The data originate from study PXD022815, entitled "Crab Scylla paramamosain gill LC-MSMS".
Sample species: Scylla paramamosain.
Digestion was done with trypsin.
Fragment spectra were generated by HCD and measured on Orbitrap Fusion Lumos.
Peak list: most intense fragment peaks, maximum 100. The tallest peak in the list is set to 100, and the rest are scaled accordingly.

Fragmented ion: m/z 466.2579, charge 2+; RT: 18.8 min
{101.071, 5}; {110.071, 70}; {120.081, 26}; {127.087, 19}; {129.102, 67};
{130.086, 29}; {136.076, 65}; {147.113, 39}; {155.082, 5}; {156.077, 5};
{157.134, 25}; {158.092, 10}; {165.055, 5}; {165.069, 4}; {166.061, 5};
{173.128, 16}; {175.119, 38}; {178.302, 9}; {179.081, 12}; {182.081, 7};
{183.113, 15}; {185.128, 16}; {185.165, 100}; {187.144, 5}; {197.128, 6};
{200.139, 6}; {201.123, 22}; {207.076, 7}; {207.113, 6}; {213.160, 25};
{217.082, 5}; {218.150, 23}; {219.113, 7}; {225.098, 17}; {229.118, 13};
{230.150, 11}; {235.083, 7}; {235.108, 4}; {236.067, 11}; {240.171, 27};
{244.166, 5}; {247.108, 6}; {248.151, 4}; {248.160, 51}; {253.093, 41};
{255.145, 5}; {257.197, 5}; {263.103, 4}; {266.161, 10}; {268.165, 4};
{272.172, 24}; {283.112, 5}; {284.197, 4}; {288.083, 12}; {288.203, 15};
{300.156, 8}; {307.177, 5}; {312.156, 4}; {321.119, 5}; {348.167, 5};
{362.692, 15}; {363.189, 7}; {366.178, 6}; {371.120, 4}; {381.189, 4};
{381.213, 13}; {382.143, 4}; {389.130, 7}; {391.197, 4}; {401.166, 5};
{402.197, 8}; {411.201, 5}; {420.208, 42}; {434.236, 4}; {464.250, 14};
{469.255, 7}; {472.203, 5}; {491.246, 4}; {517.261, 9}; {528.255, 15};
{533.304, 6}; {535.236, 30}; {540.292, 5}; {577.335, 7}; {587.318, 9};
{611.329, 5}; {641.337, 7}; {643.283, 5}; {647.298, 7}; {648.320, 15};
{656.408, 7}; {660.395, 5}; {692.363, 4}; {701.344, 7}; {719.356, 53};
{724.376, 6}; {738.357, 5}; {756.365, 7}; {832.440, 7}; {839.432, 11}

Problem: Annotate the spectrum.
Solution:
y1+ +K: 147.113
y2+ +T: 248.160
y3+ +D: 363.189
y4+ +G: 420.208
y5+ +D: 535.236
y6+ +L: 648.320
y7+ +A: 719.356
y8+ +I: 832.440
b2+ +VI: 213.160
b3+ +A: 284.197
y1-H2O+: 129.102
y1-NH3+: 130.086
y2-H2O+: 230.150
y4-H2O+: 402.197
y7-H2O+: 701.344
a2+: 185.165
DGD internal: 288.083
ALD internal: 300.156
DGDT internal: 389.130
LDGD internal: 401.166

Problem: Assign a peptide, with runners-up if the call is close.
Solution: VIALDGDTK
Assignment confidence: 0.99
Probable co-eluting peptide: LDHKFDLM[+15.9949]YAK (3+, m/z 466.24): y2+ 218.150, b2+ 229.118, b3+ 366.178, y3+ 381.213, b5+ 641.337, b6+ 756.365